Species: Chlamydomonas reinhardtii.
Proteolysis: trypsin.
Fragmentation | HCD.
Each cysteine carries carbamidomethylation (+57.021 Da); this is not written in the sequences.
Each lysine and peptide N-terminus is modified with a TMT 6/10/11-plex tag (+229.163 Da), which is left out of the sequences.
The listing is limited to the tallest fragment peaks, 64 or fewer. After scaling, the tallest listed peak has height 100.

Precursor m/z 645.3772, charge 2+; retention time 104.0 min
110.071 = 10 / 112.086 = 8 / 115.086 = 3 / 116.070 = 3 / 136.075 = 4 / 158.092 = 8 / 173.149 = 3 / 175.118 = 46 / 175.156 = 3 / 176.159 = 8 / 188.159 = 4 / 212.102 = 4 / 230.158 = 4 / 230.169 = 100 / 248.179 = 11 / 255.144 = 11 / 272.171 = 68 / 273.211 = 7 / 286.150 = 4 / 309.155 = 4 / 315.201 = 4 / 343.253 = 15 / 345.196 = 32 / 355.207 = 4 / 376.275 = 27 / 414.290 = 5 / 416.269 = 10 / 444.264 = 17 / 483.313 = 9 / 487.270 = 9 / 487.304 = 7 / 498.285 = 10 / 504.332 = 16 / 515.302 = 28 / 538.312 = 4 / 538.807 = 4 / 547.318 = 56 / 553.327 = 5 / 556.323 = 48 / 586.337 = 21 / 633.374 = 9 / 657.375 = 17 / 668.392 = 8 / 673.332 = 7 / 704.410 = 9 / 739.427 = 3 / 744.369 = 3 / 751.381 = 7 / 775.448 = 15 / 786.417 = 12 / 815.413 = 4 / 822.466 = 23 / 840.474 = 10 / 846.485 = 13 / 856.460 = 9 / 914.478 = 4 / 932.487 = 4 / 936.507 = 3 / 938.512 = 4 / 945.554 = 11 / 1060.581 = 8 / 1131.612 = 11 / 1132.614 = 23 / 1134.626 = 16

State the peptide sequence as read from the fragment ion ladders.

Converting the precursor at m/z 645.3772 (2+) to neutral mass gives 1288.740 Da.

y series read C-terminus first; origin at water plus a proton (19.018):
y1 376.275: +357.257 = K(+229.16)
y2 504.332: +128.057 = Q
y3 633.374: +129.042 = E
y4 704.410: +71.036 = A
y5 775.448: +71.038 = A
y6 846.485: +71.037 = A
y7 945.554: +99.069 = V
Interval from the last y ion to the full peptide (MH+): 344.19 = D with the terminal +229.16

Reading the b ions from the N-terminus, with a proton (1.007) as the start:
b1 345.196: +344.189 = D with the terminal +229.16
b2 444.264: +99.068 = V
b3 515.302: +71.038 = A
b4 586.337: +71.035 = A
b5 657.375: +71.038 = A
b6 786.417: +129.042 = E
b7 914.478: +128.061 = Q
From the final b ion to the whole peptide (MH+ minus water): 357.26 = K(+229.16)

For the matched peptide, DVAAAEQK, the calculated mass is 1288.739 Da.

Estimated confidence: confident
Assignments: 230.169 tag ion, 345.196 b1, 515.302 b3, 376.275 y1, 586.337 b4, 444.264 b2, 657.375 b5, 504.332 y2, 775.448 y5, 846.485 y6, 786.417 b6, 945.554 y7, 416.269 a2, 704.410 y4, 633.374 y3, 487.304 a3, 914.478 b7